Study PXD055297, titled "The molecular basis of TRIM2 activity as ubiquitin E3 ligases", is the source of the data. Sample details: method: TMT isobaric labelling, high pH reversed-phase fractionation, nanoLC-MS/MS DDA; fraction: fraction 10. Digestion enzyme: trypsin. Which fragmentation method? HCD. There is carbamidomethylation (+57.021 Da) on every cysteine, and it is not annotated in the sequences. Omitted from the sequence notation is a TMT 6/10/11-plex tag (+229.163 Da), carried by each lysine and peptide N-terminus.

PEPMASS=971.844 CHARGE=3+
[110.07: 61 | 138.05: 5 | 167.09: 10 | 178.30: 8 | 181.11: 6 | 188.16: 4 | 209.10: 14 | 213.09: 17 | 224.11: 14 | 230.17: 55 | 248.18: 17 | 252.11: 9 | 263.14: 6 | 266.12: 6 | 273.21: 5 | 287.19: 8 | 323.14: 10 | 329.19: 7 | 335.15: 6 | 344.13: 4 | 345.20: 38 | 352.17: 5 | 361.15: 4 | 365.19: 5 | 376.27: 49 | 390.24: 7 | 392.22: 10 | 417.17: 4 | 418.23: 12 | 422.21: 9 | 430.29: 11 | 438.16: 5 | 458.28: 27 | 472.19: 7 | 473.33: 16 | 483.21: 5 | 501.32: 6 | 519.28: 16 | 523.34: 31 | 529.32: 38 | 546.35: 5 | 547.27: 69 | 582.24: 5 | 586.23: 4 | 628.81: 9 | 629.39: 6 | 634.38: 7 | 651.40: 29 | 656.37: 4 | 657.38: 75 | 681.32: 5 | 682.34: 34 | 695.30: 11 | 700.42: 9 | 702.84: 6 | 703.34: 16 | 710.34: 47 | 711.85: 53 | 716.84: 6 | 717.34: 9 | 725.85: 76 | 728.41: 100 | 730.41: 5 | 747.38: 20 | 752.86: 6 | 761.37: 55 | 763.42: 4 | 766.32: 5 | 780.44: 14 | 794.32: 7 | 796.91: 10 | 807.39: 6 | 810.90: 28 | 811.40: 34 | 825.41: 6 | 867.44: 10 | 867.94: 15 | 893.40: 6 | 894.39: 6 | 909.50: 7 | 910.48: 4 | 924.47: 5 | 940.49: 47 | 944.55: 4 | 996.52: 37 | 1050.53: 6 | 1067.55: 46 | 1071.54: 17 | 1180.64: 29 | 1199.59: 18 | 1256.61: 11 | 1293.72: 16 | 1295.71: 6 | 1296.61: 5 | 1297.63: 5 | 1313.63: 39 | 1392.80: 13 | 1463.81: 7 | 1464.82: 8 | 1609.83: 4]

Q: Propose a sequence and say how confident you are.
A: DLAQAPDMQGGHAVLIASEEQFK [near certain, 99%]

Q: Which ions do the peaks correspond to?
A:
- b5, 728.41
- b12²⁺, 725.85
- b4, 657.38
- immonium H, 110.07
- b13²⁺, 761.37
- intact tag, 230.17
- y1, 376.27
- b7, 940.49
- y7, 1067.55
- b11, 1313.63
- b1, 345.20
- b3, 529.32
- y6, 996.52
- b14²⁺ M+1, 811.40
- y2, 523.34
- y8, 1180.64
- y3, 651.40
- b14²⁺, 810.90
- b2, 458.28
- b9, 1199.59
- PD internal, 213.09
- b8, 1071.54
- y9, 1293.72
- b15²⁺ M+1, 867.94
- y4, 780.44
- HA internal, 209.10
- y10, 1392.80
- a2, 430.29
- b10, 1256.61
- GGHA internal, 323.14
- b15²⁺, 867.44
- GGH internal, 252.11
- a5, 700.42
- b12-NH3²⁺, 717.34
- PDMQ internal, 472.19
- HA-CO internal, 181.11
- a3, 501.32
- y7-NH3, 1050.53
- GHA internal, 266.12
- b12-H2O²⁺, 716.84
- b11-NH3, 1296.61
- y4-NH3, 763.42
- PDMQGG internal, 586.23
- PDM internal, 344.13

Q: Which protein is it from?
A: Lethal(2) giant larvae protein homolog 1 (LLGL1, Q15334, Homo sapiens), residues 812 to 834; the same sequence is also encoded elsewhere (other genes: 1).

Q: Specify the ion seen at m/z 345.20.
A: The peak at m/z 345.20 belongs to b1, i.e. the first residue (D), charge 1+.